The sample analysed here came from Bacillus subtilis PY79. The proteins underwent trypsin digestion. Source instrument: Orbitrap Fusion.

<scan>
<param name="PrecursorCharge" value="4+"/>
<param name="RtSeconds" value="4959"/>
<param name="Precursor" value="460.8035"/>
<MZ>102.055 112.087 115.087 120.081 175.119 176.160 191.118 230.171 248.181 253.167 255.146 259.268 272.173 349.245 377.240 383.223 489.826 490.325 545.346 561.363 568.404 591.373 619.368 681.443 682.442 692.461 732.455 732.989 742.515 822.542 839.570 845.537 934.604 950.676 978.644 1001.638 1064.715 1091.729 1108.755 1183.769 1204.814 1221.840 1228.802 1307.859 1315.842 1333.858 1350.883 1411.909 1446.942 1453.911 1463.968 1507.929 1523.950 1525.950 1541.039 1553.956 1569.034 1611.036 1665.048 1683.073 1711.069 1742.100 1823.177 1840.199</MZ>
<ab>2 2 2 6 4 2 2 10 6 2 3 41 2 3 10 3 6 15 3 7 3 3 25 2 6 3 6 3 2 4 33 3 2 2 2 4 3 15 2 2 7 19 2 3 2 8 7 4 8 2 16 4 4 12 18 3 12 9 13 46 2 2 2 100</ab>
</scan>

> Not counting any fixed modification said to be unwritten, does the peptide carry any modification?
Yes, as follows: a TMT 6/10/11-plex tag on the N-terminus and a TMT 6/10/11-plex tag on K9.

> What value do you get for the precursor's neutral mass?
1839.185 Da, which is the difference m/z − 1.00728 multiplied by 4.

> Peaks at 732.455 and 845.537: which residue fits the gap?
With a residue mass of 113.084, leucine or isoleucine (L/I) matches the gap of 113.082.

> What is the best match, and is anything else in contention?
[+229.1629]-FLELLRPLK[+229.1629]PR
Confidence: 99%

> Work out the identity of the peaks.
175.12 is y1 +R, 272.17 is y2 +P, 742.52 is y4 +LK[+229.1629], 839.57 is y5 +P, 1108.76 is y7 +LR, 1221.84 is y8 +L, 1350.88 is y9 +E, 1463.97 is y10 +L, 377.24 is b1 +[+229.1629]-F, 490.33 is b2 +L, 619.37 is b3 +E, 732.46 is b4 +L, 845.54 is b5 +L, 1001.64 is b6 +R, 1569.03 is b9 +PLK[+229.1629], 255.15 is y2-NH3, 822.54 is y5-NH3, 978.64 is y6-NH3, 489.83 is y6-NH3(2+), 1091.73 is y7-NH3, 1204.81 is y8-NH3, 1333.86 is y9-NH3, 1446.94 is y10-NH3, 349.25 is a1, 591.37 is a3, 1541.04 is a9, 1840.20 is p, 568.40 is int PLK[+229.1629], 102.06 is immonium E, 112.09 is immonium R-NH3, 120.08 is immonium F, 230.17 is tag ion

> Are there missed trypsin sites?
Count: 0.